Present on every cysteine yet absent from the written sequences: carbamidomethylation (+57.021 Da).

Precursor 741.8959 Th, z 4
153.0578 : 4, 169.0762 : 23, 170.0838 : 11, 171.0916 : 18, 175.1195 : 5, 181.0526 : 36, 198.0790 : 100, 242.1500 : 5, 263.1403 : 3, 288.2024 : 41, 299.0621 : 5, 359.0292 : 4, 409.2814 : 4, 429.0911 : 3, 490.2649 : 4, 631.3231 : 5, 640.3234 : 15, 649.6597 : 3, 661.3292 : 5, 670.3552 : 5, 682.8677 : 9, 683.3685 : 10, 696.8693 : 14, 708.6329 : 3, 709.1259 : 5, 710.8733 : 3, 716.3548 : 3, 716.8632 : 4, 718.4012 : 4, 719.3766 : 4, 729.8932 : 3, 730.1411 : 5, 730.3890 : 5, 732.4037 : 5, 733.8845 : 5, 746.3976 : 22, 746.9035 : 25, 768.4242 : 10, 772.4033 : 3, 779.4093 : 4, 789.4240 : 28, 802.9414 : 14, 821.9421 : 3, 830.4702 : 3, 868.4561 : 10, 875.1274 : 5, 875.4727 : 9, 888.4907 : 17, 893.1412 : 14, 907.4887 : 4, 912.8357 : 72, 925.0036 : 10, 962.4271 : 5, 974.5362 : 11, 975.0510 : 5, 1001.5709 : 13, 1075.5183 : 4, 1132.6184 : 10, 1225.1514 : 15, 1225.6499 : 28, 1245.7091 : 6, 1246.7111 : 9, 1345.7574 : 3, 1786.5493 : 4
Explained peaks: y1 at 175.1195, y2 at 288.2024, y4 at 490.2649, y6 at 732.4037, y7 at 789.4240, y8 at 888.4907, y9 at 1001.5709, y10 at 1132.6184, y11 at 1245.7091, y23³⁺ at 875.1274, y24³⁺ at 912.8357, b23³⁺ at 893.1412, y7-NH3 at 772.4033
Matches:
#1 (+42.01)-WLKELRDHADSNIVIMLVGNKSDLR, 90%
Intensity explained: 30%
Bond coverage: 11 of 24

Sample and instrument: The sample material stems from Homo sapiens. Proteins were subjected to digestion with trypsin. Which fragmentation method? HCD.